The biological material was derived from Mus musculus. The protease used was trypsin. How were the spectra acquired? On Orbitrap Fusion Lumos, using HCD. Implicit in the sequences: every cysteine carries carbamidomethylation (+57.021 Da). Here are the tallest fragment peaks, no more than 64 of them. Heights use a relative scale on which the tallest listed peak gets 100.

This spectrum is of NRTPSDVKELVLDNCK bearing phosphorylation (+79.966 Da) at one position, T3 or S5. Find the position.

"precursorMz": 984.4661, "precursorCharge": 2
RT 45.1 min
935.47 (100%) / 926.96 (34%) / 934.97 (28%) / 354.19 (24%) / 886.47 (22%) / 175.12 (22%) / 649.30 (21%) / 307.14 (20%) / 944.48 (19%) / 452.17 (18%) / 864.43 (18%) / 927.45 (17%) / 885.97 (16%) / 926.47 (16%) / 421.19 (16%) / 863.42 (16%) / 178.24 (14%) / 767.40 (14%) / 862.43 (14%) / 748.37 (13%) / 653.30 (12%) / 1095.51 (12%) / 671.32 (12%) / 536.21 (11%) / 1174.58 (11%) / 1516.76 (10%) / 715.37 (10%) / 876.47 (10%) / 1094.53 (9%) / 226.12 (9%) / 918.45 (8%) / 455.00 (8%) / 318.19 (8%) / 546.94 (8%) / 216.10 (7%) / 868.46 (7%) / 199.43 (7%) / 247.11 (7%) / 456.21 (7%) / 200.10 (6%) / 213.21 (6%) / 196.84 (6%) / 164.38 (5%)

The assignment to T3 agrees with b3 at 452.17 and y13 at 1516.76, while the assignment to S5 does not. The location is T3: NRT(+79.97)PSDVKELVLDNCK.

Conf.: almost certain
Fragment annotation:
parent-98^2	935.47
b3-98	354.19
y5	649.30
y2	307.14
b3	452.17
y15^2	927.45
y3	421.19
b15-98^2	862.43
y6	748.37
b6-98	653.30
y4	536.21
y13	1516.76
y15-18^2	918.45